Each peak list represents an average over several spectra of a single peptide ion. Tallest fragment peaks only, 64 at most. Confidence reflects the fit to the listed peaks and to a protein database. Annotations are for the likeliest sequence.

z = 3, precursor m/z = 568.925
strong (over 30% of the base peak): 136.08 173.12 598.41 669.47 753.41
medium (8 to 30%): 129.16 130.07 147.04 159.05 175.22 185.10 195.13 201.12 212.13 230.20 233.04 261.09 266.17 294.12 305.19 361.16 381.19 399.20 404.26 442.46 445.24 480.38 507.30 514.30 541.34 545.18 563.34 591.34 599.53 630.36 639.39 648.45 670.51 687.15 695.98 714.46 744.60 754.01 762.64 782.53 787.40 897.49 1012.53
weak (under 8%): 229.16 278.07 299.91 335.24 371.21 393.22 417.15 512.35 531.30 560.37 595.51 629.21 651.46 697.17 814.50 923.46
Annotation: 129.16 y1-H2O | 130.07 y1-NH3 | 136.08 Imm-Y | 147.04 y1 | 159.05 Imm-W | 230.20 y2-H2O | 261.09 b2-NH3 | 278.07 b2 | 305.19 y3 | 335.24 y7²⁺ | 393.22 b3 | 404.26 y4 | 541.34 y5 | 545.18 b9-H2O²⁺ | 598.41 y6 | 599.53 y6 M+1 | 669.47 y7 | 670.51 y7 M+1 | 714.46 y13²⁺ | 782.53 y8 | 897.49 y9 | 923.46 b7 | 1012.53 y10
Top hit: YNDNWDDIAGHVGTK (firm, 99%)
Modifications: none
Formula: C74H105N21O26
Monoisotopic mass: 1703.7540 Da
Intensity explained: 49%

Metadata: Sample origin: Zea mays. Fragment ions were generated by HCD. Fragment tolerance: 0.5 m/z.